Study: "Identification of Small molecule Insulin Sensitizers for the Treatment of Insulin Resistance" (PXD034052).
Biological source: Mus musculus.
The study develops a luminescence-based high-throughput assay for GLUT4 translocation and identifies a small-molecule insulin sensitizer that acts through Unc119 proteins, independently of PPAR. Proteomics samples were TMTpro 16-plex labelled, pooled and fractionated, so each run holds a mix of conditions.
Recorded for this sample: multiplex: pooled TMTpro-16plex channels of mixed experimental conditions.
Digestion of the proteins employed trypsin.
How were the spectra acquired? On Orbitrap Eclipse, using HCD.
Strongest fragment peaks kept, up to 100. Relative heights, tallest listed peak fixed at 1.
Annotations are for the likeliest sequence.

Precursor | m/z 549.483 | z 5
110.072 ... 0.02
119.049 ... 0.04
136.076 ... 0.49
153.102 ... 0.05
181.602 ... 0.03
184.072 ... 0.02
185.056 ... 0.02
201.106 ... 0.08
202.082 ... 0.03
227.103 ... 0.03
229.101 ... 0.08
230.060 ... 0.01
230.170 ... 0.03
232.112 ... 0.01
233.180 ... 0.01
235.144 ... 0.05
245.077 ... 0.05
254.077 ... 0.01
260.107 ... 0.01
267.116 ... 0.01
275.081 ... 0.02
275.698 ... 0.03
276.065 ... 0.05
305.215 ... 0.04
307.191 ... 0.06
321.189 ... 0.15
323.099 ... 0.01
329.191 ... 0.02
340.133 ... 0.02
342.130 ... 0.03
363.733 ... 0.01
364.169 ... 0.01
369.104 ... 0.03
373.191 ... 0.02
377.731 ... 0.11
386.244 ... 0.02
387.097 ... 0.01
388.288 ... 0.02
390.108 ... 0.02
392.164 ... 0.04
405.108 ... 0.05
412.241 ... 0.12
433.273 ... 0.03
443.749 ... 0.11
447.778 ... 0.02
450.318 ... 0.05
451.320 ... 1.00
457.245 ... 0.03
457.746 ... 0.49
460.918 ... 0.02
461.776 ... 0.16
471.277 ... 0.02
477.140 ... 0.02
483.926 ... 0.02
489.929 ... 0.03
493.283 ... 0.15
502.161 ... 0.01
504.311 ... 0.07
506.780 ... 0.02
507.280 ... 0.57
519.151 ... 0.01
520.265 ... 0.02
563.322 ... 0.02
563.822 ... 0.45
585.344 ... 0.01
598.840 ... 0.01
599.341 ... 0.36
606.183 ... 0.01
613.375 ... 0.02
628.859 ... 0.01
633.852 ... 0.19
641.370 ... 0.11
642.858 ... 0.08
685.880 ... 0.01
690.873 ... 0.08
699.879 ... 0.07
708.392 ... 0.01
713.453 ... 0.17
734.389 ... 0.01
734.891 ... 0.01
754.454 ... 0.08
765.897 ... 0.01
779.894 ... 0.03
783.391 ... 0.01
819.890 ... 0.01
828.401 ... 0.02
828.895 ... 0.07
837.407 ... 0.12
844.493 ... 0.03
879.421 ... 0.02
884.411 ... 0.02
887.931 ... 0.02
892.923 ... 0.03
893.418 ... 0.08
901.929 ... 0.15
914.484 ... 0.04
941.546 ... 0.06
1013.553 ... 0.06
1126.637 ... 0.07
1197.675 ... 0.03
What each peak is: 451.320 y1; 507.280 b6 2+; 457.746 b5 2+; 136.076 imm(Y); 563.822 b7 2+; 599.341 b8 2+; 633.852 b9-H2O 2+; 713.453 y3; 901.929 b13 2+; 321.189 b3 2+; 837.407 b12 2+; 641.370 b3; 377.731 b4 2+; 754.454 b4; 201.106 int(PM-CO); 690.873 b10-H2O 2+; 642.858 b9 2+; 229.101 int(PM); 893.418 b13-NH3 2+; 828.895 b12-NH3 2+; 504.311 b2; 1126.637 b7; 699.879 b10 2+; 1013.553 b6; 941.546 y5; 405.108 int(C(+57.02)DE); 245.077 int(DE); 276.065 int(C(+57.02)D); 914.484 b5; 305.215 intact tag; 392.164 int(PMY); 892.923 b13-H2O 2+; 433.273 b1; 779.894 b11 2+; 1197.675 b8; 844.493 y4; 202.082 int(SN); 342.130 int(DEP); 227.103 int(EP); 275.698 y2 2+; 471.277 y5 2+; 390.108 int(NC(+57.02)D); 373.191 int(LC(+57.02)V); 613.375 a3; 828.401 b12-H2O 2+; 275.081 int(NC(+57.02)); 477.140 int(SNC(+57.02)D); 184.072 int(SN-H2O); 110.072 imm(H); 260.107 int(C(+57.02)V); 232.112 int(C(+57.02)V-CO); 502.161 int(C(+57.02)DEP); 387.097 int(C(+57.02)DE-H2O); 519.151 int(NC(+57.02)DE)
Interpretation: (+304.21)-QAHLC(+57.02)VLASNC(+57.02)DEPMYVK(+304.21)
Match confidence: firm
PTMs: a TMTpro tag on the N-terminus, carbamidomethylation on C5, carbamidomethylation on C11 and a TMTpro tag on K18
Explained intensity: 81%
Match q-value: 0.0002
Protein: Small ribosomal subunit protein eS12 (Rps12, P63323)
Position in protein: 46-63
Residues the ladder does not order: none